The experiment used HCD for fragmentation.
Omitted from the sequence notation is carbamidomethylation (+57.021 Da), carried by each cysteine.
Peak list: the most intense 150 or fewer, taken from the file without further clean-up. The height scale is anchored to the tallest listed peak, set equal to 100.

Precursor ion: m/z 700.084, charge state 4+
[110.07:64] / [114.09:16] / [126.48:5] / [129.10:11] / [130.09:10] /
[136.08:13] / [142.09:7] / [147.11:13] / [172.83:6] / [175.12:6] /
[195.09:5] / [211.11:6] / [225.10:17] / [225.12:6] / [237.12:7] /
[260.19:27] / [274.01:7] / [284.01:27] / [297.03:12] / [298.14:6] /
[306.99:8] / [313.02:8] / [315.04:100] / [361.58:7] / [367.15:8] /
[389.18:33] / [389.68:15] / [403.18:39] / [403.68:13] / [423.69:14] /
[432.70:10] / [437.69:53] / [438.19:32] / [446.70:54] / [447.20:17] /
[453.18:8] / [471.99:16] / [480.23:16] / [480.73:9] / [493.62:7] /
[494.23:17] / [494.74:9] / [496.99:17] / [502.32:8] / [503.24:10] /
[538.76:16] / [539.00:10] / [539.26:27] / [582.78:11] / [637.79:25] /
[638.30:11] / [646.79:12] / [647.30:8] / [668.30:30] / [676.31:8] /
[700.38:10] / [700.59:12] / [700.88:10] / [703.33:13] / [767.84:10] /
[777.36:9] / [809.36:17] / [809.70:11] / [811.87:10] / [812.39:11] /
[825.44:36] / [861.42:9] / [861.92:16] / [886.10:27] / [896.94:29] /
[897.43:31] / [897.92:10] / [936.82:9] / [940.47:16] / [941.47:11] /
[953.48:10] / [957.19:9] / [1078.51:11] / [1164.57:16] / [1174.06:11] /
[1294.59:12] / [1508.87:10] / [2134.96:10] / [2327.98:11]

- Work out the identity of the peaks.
  y1 147.11
y2 260.19
y4 502.32
y7 825.44
y8 940.47
y9²⁺ 539.26
y10 1164.57
y10²⁺ 582.78
y15²⁺ 861.42
y16²⁺ 896.94
y17²⁺ 953.48
y25³⁺ 886.10
b1 142.09
b7 668.30
b8²⁺ 403.18
b9²⁺ 446.70
b9³⁺ 298.14
b10²⁺ 503.24
b11²⁺ 538.76
b13²⁺ 646.79
b14²⁺ 703.33
y1-H2O 129.10
y1-NH3 130.09
b2-H2O 211.11
b9-H2O²⁺ 437.69
b10-H2O²⁺ 494.23
b13-H2O²⁺ 637.79
a1 114.09
int. GH 195.09
int. SH 225.10
imm H 110.07
b8²⁺ M+1 403.68
b9-H2O²⁺ M+1 438.19
b9²⁺ M+1 447.20
b10-H2O²⁺ M+1 494.74
b13-H2O²⁺ M+1 638.30
b13²⁺ M+1 647.30
y15²⁺ M+1 861.92

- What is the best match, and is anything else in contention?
  (+42.01)-VSSHSAGHSLASELVESHDGHEEIIK, 0.99

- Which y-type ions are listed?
  y1, y2, y4, y7, y8, y9, y10, y15, y16, y17 and y25.

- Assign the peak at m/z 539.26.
  The signal at m/z 539.26 corresponds to y9²⁺, namely the last 9 residues (HDGHEEIIK), charge 2+.